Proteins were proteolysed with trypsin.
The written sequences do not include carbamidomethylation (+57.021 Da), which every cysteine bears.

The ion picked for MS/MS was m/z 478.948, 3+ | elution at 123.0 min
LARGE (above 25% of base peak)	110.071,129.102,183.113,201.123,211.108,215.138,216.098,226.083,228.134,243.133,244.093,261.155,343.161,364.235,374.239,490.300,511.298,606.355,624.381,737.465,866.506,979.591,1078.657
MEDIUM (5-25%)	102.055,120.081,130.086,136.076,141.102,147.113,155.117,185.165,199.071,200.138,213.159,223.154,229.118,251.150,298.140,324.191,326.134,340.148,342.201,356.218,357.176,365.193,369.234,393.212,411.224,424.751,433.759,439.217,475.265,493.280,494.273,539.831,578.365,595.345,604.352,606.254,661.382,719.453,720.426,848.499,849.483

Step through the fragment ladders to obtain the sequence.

Precursor neutral mass is 1433.822 Da (m/z 478.948, charge state 3+).

y ladder as read from the C-terminus, with water plus a proton (19.018) as the base:
y1 147.113: +128.095 = K
y2 261.155: +114.042 = N
y3 374.239: +113.084 = L/I
y4 511.298: +137.059 = H
y5 624.381: +113.083 = L/I
y6 737.465: +113.084 = L/I
y7 866.506: +129.041 = E
y8 979.591: +113.085 = L/I
y9 1078.657: +99.066 = V
MH+ minus the last y ion: 356.17 = residues not identified by this step

From the N-terminus, the b series, with one proton (1.007) as its origin:
b2 228.134: +227.127 = a gap (could be A + R, or L/I + N, or Q + V, in either order)
b3 357.176: +129.042 = E

From these steps alone: [227.127]EVLELLHLNK. L is written for L/I.

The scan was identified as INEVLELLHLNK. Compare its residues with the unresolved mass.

Gap 227.127 -> IN (227.127)
Total: 1433.824 Da calculated, 1433.822 Da from the precursor.

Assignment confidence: 0.99
Identified fragments:
- immonium E, 102.055
- immonium H, 110.071
- y1-H2O, 129.102
- y1-NH3, 130.086
- y1, 147.113
- internal-VL-CO, 185.165
- a2, 200.138
- internal-EV-CO, 201.123
- b2-NH3, 211.108
- internal-VL, 213.159
- internal-LE-CO, 215.138
- internal-NE-CO, 216.098
- internal-LH-CO, 223.154
- internal-NE-H2O, 226.083
- b2, 228.134
- internal-EV, 229.118
- internal-LE, 243.133
- internal-NE, 244.093
- internal-LH, 251.150
- y2, 261.155
- internal-EVL-H2O, 324.191
- b3-NH3, 340.148
- internal-EVL, 342.201
- internal-NEV, 343.161
- internal-LEL, 356.218
- b3, 357.176
- internal-LLH, 364.235
- internal-HLN, 365.193
- y6 2+, 369.234
- y3, 374.239
- y7-H2O 2+, 424.751
- y7 2+, 433.759
- b4-NH3, 439.217
- y8 2+, 490.300
- internal-ELLH, 493.280
- y4-NH3, 494.273
- y4, 511.298
- y9 2+, 539.831
- y10-H2O 2+, 595.345
- y10 2+, 604.352
- y5, 624.381
- y11 2+, 661.382
- y6, 737.465
- y7-H2O, 848.499
- y7-NH3, 849.483
- y7, 866.506
- y8, 979.591
- y9, 1078.657